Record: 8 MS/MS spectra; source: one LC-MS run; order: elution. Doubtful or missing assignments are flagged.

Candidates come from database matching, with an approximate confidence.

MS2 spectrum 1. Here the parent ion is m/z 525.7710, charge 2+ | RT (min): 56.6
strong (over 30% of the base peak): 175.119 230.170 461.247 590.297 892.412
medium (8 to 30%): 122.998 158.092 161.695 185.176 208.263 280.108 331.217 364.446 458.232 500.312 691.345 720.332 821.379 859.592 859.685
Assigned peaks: y1-NH3 at 158.092 | y1 at 175.119 | intact tag at 230.170 | b1 at 331.217 | y4 at 461.247 | b4 at 590.297 | b5 at 691.345 | y7 at 720.332
Proposed sequence: [+229.1629]-TSGDTNAR
How sure: weak

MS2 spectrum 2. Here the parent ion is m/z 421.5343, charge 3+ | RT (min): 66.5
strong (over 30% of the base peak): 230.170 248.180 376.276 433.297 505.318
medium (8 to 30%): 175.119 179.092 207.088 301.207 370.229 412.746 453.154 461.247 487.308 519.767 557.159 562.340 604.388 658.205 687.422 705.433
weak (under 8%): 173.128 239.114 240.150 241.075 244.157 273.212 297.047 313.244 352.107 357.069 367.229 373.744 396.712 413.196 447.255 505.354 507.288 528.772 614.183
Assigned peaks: no ion series assigned
Proposed sequence: no peptide assigned

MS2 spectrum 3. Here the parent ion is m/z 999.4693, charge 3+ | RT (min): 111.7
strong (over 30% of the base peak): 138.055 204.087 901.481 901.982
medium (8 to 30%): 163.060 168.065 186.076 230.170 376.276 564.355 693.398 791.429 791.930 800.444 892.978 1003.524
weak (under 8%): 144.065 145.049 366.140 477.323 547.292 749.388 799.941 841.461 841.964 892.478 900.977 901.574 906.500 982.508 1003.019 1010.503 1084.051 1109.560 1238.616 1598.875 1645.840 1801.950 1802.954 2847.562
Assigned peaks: no ion series assigned
Proposed sequence: none found

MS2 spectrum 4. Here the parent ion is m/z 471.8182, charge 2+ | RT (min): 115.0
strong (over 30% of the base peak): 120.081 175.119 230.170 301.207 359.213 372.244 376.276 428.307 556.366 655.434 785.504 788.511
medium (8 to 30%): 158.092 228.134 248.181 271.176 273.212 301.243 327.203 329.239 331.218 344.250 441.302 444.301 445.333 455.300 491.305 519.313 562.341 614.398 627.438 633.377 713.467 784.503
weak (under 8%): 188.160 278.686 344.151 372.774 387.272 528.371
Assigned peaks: y1-NH3 at 158.092 | y1 at 175.119 | intact tag at 230.170 | y2-NH3 at 271.176 | a1 at 273.212 | b1 at 301.207 | a2 at 344.250 | b2 at 372.244 | y3 at 387.272 | a4 at 528.371 | b4 at 556.366 | a5 at 627.438 | b5 at 655.434
Proposed sequence: [+229.1629]-AALAVIR
How sure: weak

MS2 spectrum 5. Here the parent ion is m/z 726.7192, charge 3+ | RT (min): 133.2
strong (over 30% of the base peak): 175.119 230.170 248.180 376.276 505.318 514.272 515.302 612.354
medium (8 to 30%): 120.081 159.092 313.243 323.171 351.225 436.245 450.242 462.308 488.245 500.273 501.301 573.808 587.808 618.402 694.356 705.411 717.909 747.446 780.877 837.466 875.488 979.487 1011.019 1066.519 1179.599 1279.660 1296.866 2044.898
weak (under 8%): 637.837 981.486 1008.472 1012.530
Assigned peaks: imm(F) at 120.081 | intact tag at 230.170 | y1 at 376.276 | b6++ at 450.242 | b2 at 501.301 | y2 at 505.318 | b7++ at 514.272 | b8++ at 587.808 | y3 at 618.402 | y4 at 747.446 | b11++ at 780.877
Proposed sequence: [+229.1629]-RDPTAEQFQEELEK[+229.1629]
How sure: very strong
Error: -0.6 ppm
Species: Homo sapiens
Order taken from the database: R1-D2, P3-E6, Q9-E10

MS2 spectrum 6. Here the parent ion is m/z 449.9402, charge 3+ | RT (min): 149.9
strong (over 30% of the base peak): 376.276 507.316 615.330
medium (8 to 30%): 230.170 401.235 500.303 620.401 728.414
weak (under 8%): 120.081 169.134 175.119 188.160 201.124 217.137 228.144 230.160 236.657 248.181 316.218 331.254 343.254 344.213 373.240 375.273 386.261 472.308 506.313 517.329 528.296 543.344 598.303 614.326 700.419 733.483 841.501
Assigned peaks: intact tag at 230.170 | a1 at 316.218 | b1 at 344.213 | a2 at 373.240 | y1 at 376.276 | b2 at 401.235 | a3 at 472.308 | b3 at 500.303 | y2 at 507.316 | b4-NH3 at 598.303 | b4 at 615.330 | y3 at 620.401 | a5 at 700.419 | b5 at 728.414 | y4 at 733.483 | b6 at 841.501
Proposed sequence: [+229.1629]-NGVDLLMK[+229.1629]
How sure: very strong
Error: -0.7 ppm
Order taken from the database: none

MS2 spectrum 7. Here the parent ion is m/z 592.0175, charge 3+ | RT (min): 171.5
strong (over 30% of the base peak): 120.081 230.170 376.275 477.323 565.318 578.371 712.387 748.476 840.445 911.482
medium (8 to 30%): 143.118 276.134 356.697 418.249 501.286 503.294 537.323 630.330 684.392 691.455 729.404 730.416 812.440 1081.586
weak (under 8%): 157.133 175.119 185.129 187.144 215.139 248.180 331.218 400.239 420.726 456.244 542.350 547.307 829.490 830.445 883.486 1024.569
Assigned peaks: no ion series assigned
Proposed sequence: no confident match
Seems to contain ions of: [+229.1629]-TSFFQALGITTK[+229.1629]/3 at m/z 591.35, with y1 at 376.275 | b2 at 418.249 | y2 at 477.323 | b3 at 565.318 | y3 at 578.371 | y4 at 691.455 | b4 at 712.387 | y5 at 748.476 | b5 at 840.445 | b6 at 911.482 | b7 at 1024.569 | b8 at 1081.586

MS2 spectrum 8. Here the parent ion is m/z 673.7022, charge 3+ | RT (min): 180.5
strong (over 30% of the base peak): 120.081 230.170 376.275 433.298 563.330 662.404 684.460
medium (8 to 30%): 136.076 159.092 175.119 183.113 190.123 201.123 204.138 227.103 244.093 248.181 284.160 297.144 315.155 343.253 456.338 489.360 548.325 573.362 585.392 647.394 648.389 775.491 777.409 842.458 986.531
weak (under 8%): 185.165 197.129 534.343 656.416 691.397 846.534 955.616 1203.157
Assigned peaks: no ion series assigned
Proposed sequence: no reliable match

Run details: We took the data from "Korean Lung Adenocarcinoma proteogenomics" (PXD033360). The specimen is from Homo sapiens. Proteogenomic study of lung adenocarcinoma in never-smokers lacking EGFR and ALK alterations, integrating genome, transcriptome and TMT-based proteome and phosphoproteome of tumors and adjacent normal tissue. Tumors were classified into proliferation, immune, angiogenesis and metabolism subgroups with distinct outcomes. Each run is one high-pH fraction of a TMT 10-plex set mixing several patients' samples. The sample: material: lung tissue; clinical group: never-smoker lung adenocarcinoma without EGFR or ALK alteration; extract: tryptic peptides, high-pH reversed-phase fraction, global proteome; fraction: 11. Protease for the digest: trypsin. Data were collected with HCD fragmentation on Q Exactive.